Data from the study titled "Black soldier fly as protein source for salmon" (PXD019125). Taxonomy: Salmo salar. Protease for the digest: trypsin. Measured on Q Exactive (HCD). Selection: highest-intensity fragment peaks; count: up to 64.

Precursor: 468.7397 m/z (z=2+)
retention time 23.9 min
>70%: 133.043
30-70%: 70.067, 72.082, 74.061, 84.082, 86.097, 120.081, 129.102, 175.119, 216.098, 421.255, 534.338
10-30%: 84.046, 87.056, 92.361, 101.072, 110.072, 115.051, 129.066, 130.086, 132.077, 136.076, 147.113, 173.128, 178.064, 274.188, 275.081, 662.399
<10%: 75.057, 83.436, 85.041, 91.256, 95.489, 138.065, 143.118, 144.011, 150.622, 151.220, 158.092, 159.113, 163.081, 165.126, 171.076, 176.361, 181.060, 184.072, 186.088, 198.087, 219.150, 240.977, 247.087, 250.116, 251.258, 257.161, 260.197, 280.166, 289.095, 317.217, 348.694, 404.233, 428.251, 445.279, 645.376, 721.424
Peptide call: GGC(+57.02)QIFVR
Confidence: 0.99
Modifications: carbamidomethylation on C3 | Elemental formula: C40H65N13O11S | Calculated mass: 935.4647 Da | Error: +0.1 ppm | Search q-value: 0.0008 | Precursor neutral mass: 935.465 Da
Fragment annotation: imm V (72.08), imm Q-NH3 (84.05), imm L/I (86.10), a2 (87.06), imm Q (101.07), b2 (115.05), imm F (120.08), imm C(cam) (133.04), y1-NH3 (158.09), y1 (175.12), a3 (247.09), y2-NH3 (257.16), y2 (274.19), b3 (275.08), y3-NH3 (404.23), y3 (421.26), y4 (534.34), y5-NH3 (645.38), y5 (662.40)